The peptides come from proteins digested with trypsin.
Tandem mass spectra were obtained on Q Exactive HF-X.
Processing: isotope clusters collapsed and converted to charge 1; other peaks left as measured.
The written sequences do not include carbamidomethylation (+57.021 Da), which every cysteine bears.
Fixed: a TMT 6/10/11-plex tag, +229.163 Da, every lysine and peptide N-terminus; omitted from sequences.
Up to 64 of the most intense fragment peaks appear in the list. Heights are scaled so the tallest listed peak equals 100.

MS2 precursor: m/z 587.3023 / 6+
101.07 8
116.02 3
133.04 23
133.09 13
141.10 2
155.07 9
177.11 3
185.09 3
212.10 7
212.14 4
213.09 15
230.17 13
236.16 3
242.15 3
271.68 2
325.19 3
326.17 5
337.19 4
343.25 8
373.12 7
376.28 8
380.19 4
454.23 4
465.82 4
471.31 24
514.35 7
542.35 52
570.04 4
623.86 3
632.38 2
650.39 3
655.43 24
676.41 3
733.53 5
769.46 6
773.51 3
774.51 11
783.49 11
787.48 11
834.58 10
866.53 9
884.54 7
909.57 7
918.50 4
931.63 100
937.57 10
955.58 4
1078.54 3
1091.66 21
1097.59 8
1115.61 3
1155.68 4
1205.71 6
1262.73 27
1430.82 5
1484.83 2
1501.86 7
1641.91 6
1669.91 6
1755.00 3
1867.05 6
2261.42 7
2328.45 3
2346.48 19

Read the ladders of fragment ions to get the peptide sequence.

In neutral form, the 6+ precursor at m/z 587.3023 has a mass of 3517.770 Da.

y ions, from the C-terminus, starting at water plus a proton (19.018):
y1 376.28: +357.26 = K(+229.16)
y2 733.53: +357.25 = K(+229.16)
y3 834.58: +101.05 = T
y4 931.63: +97.05 = P
y5 1091.66: +160.03 = C(+57.02)
y6 1205.71: +114.05 = N
y7 1262.73: +57.02 = G
Gap between the last y ion and the whole peptide (MH+): 2256.05 = a gap (residues unknown)

Beginning at a proton (1.007), read the b ions from the N-terminus:
b1 343.25: +342.24 = L/I with the terminal +229.16
b2 471.31: +128.06 = Q
b3 542.35: +71.04 = A
b4 655.43: +113.08 = L/I
b5 783.49: +128.06 = Q
b6 884.54: +101.05 = T
b7 955.58: +71.04 = A
b8 1115.61: +160.03 = C(+57.02)

Joining the ladders at b 1115.61 and y 1262.73: 1141.44 = a gap (residues unknown)

These singly charged ions give only part of the sequence: LQALQTAC<1141.44>GNCPTKK. L = Leu or Ile.

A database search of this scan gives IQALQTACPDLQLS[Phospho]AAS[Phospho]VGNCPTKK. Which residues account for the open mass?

Gap 1141.44 -> PDLQLS[Phospho]AAS[Phospho]V (1141.446)
Whole peptide: calculated 3517.768 Da, measured 3517.770.

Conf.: 99%
Peak annotations:
101.07  Imm-Q
133.04  Imm-C(cam)
185.09  int(PD-CO)
213.09  int(PD)
230.17  cleaved tag
242.15  int(LQ)
326.17  int(PDL)
343.25  b1
373.12  int(CPD)
376.28  y1
454.23  int(PDLQ)
471.31  b2
514.35  a3
542.35  b3
655.43  b4
733.53  y2
783.49  b5
834.58  y3
866.53  b6-H2O
884.54  b6
931.63  y4
937.57  b7-H2O
955.58  b7
1091.66  y5
1097.59  b8-H2O
1115.61  b8
1205.71  y6
1262.73  y7
1430.82  y9-H3PO4
1501.86  y10-H3PO4